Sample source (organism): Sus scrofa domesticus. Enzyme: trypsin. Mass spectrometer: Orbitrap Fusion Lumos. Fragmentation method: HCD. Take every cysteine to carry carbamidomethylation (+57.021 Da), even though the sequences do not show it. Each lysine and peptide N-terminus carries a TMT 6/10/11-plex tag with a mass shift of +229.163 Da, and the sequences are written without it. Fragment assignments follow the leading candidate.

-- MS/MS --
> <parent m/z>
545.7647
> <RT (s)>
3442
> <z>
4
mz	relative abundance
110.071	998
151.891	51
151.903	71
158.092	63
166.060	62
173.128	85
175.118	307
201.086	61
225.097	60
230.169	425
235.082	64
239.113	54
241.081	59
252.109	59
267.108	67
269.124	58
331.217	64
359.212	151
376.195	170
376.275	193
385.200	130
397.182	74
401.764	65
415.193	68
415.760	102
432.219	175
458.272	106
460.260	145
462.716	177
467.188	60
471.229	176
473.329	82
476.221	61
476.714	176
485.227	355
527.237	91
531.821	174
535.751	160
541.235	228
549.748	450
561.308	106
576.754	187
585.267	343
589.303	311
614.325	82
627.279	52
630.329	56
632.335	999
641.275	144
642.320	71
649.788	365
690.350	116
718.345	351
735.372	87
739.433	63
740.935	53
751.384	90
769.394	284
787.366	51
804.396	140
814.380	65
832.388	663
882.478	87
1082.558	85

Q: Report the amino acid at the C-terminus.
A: Residue: arginine (R).

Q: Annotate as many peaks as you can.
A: 175.12 = y1 +R; 432.22 = y3 +QE; 632.34 = y5 +SL; 769.39 = y6 +H; 385.20 = y6++; 882.48 = y7 +I; 1082.56 = y9 +AE; 359.21 = b1 +E; 460.26 = b2 +T; 589.30 = b3 +E; 718.35 = b4 +E; 832.39 = b5 +N; 485.23 = b6++ +H; 549.75 = b7++ +E; 585.27 = b8++ +A; 649.79 = b9++ +E; 158.09 = y1-NH3; 415.19 = y3-NH3; 614.33 = y5-H2O; 751.38 = y6-H2O; 376.20 = y6-H2O++; 787.37 = y13-H2O++; 814.38 = b5-H2O; 476.22 = b6-H2O++; 476.71 = b6-NH3++; 541.24 = b7-NH3++; 576.75 = b8-NH3++; 641.28 = b9-NH3++; 331.22 = a1; 561.31 = a3; 690.35 = a4; 804.40 = a5; 201.09 = internal-EA; 225.10 = internal-HS; 239.11 = internal-HE-CO; 252.11 = internal-NH; 267.11 = internal-HE; 467.19 = internal-HEAE; 110.07 = imm(H); 230.17 = tag ion

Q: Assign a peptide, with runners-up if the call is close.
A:
* ETEENHEAEIHSLQER 99%

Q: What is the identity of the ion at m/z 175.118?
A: Ion: y1. m/z: 175.118. Corresponds to the last residue (R), charge 1+.